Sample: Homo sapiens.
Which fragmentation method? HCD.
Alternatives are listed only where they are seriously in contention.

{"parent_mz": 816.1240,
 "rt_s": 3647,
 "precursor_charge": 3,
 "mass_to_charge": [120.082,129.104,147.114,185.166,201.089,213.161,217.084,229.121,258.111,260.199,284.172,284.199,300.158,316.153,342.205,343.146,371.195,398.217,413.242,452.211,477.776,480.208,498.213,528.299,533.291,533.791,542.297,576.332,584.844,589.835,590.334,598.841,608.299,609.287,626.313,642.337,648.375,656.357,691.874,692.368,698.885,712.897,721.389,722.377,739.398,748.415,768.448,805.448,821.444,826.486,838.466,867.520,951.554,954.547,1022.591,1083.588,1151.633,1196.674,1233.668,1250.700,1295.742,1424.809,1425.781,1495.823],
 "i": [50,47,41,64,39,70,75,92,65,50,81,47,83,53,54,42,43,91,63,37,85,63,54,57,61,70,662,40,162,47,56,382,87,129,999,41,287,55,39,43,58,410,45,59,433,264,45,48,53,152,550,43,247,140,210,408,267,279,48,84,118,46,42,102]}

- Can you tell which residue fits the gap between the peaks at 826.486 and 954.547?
  With a residue mass of 128.059, glutamine (Q) matches the gap of 128.061.

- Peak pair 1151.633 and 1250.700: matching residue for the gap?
  Subtraction gives 99.067, which matches the residue mass of valine (V) (99.068).

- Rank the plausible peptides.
  IGGLDKQ(+0.98)IQELVEAIVLPMNHK - 95% or IGGLDKQIQ(+0.98)ELVEAIVLPMNHK - 5%

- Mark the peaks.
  {"626.31": "y(5)", "542.30": "b(10)^2", "838.47": "y(7)", "739.40": "y(6)", "712.90": "b(13)^2", "1083.59": "b(10)", "598.84": "b(11)^2", "648.38": "b(12)^2", "1196.67": "b(11)", "1151.63": "y(10)", "748.42": "b(14)^2", "951.55": "y(8)", "1022.59": "y(9)", "826.49": "b(8)", "954.55": "b(9)", "609.29": "y(5)-NH3", "1295.74": "b(12)", "1495.82": "b(14)", "229.12": "int LD", "398.22": "y(3)", "477.78": "b(9)^2", "1250.70": "y(11)", "300.16": "int VEA", "284.17": "y(2)", "213.16": "int LV", "533.79": "b(10)-H2O^2 isotope", "258.11": "int QE", "185.17": "int LV-CO", "413.24": "int LVEA", "480.21": "int PMNH", "533.29": "b(10)-H2O^2", "722.38": "y(6)-NH3", "590.33": "b(11)-NH3^2", "342.21": "int ELV", "821.44": "y(7)-NH3", "1233.67": "y(11)-NH3", "284.20": "int AIV", "589.84": "b(11)-H2O^2", "129.10": "y(1)-H2O", "371.20": "int Q(+0.98)IQ", "343.15": "int PMN", "147.11": "y(1)", "576.33": "y(10)^2", "201.09": "int EA"}

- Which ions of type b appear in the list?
  b8, b9, b10, b11, b12, b13 and b14.

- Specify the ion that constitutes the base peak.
  The ion y(5) accounts for m/z 626.313: the last 5 residues (PMNHK), charge 1+.

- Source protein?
  26S proteasome regulatory subunit 6A (PSMC3, P17980), residues 188 to 209.